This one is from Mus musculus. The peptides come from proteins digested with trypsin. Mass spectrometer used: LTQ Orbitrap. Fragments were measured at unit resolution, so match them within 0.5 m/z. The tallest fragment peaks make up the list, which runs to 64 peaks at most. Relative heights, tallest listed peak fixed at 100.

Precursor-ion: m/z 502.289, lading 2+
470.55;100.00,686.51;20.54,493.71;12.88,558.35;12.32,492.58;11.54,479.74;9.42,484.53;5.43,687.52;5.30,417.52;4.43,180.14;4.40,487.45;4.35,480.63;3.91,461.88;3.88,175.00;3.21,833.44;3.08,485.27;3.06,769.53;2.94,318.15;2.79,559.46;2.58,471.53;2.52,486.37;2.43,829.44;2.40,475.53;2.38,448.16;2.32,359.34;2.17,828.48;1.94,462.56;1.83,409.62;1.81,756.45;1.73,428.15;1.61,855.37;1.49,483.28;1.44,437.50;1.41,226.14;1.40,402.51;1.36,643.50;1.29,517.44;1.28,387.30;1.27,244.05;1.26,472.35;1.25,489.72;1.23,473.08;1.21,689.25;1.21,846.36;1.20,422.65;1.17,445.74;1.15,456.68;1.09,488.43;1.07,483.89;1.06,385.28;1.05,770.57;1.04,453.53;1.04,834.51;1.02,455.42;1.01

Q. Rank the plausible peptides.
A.
  [Carbamidomethyl]-IM[Oxidation]KAQALR: 85%

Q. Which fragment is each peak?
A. 175.00: y1, 359.34: y3, 487.45: y4, 558.35: y5, 686.51: y6, 833.44: y7, 417.52: y7(2+), 318.15: b2, 829.44: b7, 488.43: y4 iso1, 559.46: y5 iso1, 687.52: y6 iso1, 834.51: y7 iso1

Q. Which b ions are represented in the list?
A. b2 and b7.

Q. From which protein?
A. Heat shock protein HSP 90-alpha (Hsp90aa1, P07901), residues 614 to 621; number of other genes with the same peptide: 2.

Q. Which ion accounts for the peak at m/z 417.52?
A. Ion: y7(2+). m/z: 417.52. Corresponds to the last 7 residues (MKAQALR), charge 2+.

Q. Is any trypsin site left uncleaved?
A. 1, after K3.